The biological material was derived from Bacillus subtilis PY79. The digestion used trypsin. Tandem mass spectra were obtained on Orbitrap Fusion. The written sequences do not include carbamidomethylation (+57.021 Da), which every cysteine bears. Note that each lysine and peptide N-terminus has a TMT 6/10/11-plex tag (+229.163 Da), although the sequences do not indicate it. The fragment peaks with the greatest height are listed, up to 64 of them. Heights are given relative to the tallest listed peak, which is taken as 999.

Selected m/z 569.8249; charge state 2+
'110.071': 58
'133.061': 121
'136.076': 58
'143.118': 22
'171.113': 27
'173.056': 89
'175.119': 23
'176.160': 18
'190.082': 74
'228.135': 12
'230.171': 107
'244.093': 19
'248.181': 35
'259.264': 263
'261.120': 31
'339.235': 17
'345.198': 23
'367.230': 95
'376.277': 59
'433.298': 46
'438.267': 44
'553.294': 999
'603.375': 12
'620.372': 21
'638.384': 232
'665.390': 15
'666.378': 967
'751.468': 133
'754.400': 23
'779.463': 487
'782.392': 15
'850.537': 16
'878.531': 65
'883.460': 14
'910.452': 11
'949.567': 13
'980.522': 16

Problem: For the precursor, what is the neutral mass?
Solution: The calculation (m/z − 1.00728) × 2 returns 1137.635 Da.

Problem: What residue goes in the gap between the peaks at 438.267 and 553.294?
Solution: The gap comes to 115.027. The residue that fits is aspartate (D), residue mass 115.027.

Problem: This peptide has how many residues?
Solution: 9 residues long.

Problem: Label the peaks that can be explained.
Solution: y_1 +N (133.061); y_2 +G (190.082); y_3 +A (261.120); b_1 +H (367.230); b_2 +A (438.267); b_3 +D (553.294); b_4 +I (666.378); b_5 +I (779.463); b_6 +V (878.531); b_7 +A (949.567); y_2-NH3 (173.056); y_3-NH3 (244.093); a_1 (339.235); a_4 (638.384); a_5 (751.468); a_6 (850.537); internal VA-CO (143.118); internal VA (171.113); internal VAG (228.135); H immonium (110.071); tag ion (230.171)

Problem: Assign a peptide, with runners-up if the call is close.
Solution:
1. HADIIVAGN [very strong]

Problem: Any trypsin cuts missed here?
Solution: Missed cleavages: none.

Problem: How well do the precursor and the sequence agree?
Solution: The mass error is +0.6 ppm, as the calculated m/z is 569.8245.

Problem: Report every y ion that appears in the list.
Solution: y1, y2 and y3.

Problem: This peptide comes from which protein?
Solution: Probable spore germination lipoprotein YhcN (yhcN, P54598), residues 99 to 107.